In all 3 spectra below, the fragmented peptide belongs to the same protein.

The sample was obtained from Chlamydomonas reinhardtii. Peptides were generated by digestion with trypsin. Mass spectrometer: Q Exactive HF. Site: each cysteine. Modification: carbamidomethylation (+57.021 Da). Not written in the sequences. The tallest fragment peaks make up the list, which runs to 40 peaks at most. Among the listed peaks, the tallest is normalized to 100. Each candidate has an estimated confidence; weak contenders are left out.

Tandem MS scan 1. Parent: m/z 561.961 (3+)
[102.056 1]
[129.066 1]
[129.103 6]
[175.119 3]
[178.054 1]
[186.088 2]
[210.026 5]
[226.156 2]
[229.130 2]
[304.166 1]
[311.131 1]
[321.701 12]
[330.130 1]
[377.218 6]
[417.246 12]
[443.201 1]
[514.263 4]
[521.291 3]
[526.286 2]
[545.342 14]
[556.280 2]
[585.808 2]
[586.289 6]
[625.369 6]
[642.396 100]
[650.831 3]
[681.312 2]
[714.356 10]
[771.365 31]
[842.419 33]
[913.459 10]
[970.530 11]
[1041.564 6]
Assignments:
y1	175.12
y2	304.17
y3	417.25
y4	545.34
y5	642.40
y5++	321.70
y9	970.53
y10	1041.56
y10++	521.29
y11++	585.81
b2	129.07
b3	186.09
b6	514.26
b9	771.37
y5-NH3	625.37
y6-H2O++	377.22
p-NH3+++	556.28
internal PK	226.16
internal EEA	330.13
E immonium	102.06
Candidate peptides: {"GAGAKEEAGAAEPKLER": "confident, 99%"}

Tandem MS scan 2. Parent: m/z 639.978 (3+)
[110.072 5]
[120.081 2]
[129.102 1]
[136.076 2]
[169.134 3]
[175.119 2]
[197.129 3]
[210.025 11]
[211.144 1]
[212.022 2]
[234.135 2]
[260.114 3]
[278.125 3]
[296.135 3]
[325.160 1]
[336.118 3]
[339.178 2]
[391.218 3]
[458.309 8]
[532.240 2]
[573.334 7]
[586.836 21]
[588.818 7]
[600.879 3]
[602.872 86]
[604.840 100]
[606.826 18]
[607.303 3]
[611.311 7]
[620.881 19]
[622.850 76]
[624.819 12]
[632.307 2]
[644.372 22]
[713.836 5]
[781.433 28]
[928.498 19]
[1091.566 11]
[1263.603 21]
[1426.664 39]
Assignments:
y1	175.12
y4	458.31
y5	573.33
y6	644.37
y7	781.43
y7++	391.22
y8	928.50
y9	1091.57
y11	1263.60
y11++	632.31
y12	1426.66
y12++	713.84
b3	296.14
b3-H2O	278.13
internal YGD	336.12
internal PVYGD	532.24
H immonium	110.07
F immonium	120.08
Y immonium	136.08
Candidate peptides: {"ASHPVYGDYFHADLVAR": "confident, 99%"}

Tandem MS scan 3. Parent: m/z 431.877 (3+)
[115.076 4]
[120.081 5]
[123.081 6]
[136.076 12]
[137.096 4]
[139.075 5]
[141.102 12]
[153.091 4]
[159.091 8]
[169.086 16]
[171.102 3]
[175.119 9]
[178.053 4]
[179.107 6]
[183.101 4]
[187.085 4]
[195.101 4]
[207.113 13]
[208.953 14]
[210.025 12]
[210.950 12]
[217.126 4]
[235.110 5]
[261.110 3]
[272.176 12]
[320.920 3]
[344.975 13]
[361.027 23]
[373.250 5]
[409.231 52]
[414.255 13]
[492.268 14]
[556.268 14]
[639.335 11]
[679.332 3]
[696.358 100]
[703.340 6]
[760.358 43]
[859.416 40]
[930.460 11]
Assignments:
y1	175.12
y3	409.23
y4	556.27
y5	703.34
y6	760.36
y4-CH4SO	492.27
y5-CH4SO	639.34
y6-CH4SO	696.36
y8-CH4SO	930.46
a2	272.18
F immonium	120.08
Y immonium	136.08
W immonium	159.09
Candidate peptides: {"LWAYGFM[+15.9949]PHR": "confident, 99%"}

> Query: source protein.
DUF1365-domain-containing protein (CHLRE_06g269300v5, A0A2K3DN87).

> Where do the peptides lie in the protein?
GAGAKEEAGAAEPKLER (73-89), ASHPVYGDYFHADLVAR (147-163), LWAYGFMPHR (205-214).

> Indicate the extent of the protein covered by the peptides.
44 of 359 amino acid residues (12%).